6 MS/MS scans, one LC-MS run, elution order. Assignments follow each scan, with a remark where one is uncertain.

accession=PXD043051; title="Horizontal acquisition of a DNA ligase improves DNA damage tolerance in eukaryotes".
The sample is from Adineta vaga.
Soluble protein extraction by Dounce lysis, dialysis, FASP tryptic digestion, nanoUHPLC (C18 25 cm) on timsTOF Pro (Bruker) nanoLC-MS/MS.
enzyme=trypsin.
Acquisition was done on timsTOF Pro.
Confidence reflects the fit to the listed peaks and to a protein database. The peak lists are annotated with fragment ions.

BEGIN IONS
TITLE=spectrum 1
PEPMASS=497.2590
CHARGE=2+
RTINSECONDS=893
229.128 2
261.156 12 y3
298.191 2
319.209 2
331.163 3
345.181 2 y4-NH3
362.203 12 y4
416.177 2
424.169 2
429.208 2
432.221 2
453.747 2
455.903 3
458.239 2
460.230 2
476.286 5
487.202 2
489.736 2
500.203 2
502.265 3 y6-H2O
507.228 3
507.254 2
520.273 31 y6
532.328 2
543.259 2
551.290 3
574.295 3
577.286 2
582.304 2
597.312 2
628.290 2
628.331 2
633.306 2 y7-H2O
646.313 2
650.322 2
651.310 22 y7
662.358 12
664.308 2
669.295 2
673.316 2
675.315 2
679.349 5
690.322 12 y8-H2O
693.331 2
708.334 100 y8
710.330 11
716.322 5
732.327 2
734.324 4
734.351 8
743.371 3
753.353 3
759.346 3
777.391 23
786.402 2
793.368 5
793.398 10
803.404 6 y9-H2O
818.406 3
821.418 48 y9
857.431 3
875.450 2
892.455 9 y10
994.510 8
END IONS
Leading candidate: TALGMGTTGGK
Probability correct: 98%

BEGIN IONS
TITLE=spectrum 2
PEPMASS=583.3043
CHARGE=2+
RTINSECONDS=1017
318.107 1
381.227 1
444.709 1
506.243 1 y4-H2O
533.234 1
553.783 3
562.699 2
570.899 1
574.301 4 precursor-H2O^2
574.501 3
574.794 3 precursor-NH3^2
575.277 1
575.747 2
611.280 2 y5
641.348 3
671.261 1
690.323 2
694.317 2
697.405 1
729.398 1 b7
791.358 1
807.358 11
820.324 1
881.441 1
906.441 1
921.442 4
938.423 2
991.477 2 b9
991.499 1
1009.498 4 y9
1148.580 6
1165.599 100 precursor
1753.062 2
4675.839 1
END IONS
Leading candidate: RPTSLSSFDR
Probability correct: 85%

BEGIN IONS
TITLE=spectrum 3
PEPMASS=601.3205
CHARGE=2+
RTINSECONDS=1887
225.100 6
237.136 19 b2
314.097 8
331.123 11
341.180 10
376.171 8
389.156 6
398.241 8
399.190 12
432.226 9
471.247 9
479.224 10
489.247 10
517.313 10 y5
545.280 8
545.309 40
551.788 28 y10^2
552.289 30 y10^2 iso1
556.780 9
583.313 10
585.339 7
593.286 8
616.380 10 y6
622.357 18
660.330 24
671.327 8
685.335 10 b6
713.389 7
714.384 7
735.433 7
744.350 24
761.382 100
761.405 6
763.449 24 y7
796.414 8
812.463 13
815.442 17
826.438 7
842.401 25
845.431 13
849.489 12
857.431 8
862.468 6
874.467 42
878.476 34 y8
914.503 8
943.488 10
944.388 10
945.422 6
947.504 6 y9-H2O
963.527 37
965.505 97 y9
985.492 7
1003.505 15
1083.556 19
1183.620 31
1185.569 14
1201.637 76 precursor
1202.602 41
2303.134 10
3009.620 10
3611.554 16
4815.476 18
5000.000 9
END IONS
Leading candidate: VHSDFVSAAIR
Probability correct: 99%

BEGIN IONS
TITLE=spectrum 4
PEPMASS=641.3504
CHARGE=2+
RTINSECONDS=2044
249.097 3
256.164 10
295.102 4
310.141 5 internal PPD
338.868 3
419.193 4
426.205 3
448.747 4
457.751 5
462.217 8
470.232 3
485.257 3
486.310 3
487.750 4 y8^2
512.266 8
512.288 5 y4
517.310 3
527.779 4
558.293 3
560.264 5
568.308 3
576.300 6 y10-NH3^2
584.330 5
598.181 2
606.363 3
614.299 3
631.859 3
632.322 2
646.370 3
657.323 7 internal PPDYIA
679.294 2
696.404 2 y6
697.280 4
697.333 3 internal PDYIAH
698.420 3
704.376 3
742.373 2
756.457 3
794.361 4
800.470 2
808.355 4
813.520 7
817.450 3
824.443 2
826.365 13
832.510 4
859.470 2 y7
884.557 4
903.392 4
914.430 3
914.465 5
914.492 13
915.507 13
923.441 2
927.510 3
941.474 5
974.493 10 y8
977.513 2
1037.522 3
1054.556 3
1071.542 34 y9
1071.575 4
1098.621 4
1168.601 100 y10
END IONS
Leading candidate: LPPDYIAHEVK
Probability correct: 70%

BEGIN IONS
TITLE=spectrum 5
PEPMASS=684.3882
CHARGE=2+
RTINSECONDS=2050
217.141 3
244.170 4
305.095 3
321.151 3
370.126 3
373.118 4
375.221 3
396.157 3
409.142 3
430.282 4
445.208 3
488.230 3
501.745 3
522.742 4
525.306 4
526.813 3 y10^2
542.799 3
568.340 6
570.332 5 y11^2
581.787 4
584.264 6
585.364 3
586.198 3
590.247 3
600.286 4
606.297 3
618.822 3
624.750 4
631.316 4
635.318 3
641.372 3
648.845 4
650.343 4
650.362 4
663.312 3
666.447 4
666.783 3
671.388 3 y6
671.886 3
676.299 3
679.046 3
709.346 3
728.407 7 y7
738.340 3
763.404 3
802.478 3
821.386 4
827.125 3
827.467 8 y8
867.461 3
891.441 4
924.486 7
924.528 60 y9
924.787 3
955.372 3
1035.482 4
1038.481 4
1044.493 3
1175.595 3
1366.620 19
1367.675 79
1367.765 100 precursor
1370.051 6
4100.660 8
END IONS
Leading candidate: DLSKPVGALNPTR
Probability correct: 95%

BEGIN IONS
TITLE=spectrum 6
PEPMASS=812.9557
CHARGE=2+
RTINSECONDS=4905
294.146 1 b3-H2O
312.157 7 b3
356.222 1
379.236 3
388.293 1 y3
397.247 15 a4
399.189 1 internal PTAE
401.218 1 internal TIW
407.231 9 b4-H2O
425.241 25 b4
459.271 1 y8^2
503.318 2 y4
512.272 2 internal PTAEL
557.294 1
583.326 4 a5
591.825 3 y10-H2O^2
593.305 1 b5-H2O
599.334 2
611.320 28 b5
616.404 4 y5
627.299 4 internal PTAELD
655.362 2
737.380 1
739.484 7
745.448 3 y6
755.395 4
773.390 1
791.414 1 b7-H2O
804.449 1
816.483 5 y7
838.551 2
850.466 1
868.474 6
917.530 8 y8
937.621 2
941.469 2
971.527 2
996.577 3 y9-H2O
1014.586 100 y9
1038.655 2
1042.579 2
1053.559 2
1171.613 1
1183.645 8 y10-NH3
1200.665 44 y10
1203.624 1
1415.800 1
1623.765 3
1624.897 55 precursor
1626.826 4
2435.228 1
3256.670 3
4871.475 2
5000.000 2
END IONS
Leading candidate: [Gln->pyro-Glu]-QVTIWPTAELDKLK
Probability correct: 99%